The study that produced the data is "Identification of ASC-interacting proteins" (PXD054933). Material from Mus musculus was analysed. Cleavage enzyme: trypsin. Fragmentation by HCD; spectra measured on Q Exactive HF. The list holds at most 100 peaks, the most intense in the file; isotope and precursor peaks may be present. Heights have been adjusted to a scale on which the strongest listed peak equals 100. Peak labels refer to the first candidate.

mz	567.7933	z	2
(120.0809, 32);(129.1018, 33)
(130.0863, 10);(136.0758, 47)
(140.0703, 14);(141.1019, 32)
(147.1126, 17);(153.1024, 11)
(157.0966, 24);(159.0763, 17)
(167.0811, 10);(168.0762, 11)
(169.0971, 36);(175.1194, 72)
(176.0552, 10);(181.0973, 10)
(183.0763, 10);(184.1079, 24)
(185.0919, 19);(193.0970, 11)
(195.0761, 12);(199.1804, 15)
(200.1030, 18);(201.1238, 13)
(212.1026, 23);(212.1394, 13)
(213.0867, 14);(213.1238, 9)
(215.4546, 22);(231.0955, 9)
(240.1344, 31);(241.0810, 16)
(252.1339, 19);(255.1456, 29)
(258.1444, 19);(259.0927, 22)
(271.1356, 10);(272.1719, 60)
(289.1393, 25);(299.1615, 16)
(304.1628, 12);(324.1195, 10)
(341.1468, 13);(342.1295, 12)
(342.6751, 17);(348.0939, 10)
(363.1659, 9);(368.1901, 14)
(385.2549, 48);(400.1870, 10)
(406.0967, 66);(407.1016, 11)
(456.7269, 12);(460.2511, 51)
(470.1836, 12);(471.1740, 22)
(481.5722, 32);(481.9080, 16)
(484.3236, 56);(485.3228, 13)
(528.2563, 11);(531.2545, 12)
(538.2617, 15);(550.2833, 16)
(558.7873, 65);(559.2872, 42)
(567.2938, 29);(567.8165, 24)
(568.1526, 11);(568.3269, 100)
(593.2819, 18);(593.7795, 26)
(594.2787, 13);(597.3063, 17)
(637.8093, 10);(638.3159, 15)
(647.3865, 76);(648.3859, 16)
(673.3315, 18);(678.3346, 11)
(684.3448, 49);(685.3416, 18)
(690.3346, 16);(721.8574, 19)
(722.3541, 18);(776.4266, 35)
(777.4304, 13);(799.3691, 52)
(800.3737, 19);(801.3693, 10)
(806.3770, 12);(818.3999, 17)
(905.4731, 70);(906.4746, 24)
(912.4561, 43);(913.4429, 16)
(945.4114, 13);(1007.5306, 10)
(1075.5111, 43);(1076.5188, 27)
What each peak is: 175.1194 is y1 +R; 272.1719 is y2 +P; 385.2549 is y3 +L; 484.3236 is y4 +V; 647.3865 is y5 +Y; 776.4266 is y6 +E; 905.4731 is y7 +E; 255.1456 is y2-NH3; 212.1026 is b2-H2O; 213.0867 is b2-NH3; 341.1468 is b3-H2O; 342.1295 is b3-NH3; 470.1836 is b4-H2O; 471.1740 is b4-NH3; 558.7873 is prec-H2O(2+); 136.0758 is Y immonium; 485.3228 is y4 M+1; 559.2872 is prec-H2O(2+) M+1; 648.3859 is y5 M+1; 777.4304 is y6 M+1; 906.4746 is y7 M+1
Suggested sequence: QTEEYVLPR
Posterior probability: 0.99
Other possibilities: none found
Chemical formula: C50H79N13O17
Error: +0.3 ppm
Matched intensity: 32%
Cleavages seen: 7 of 8
Species: Mus musculus
Residues whose order the peaks leave open: Q1-T2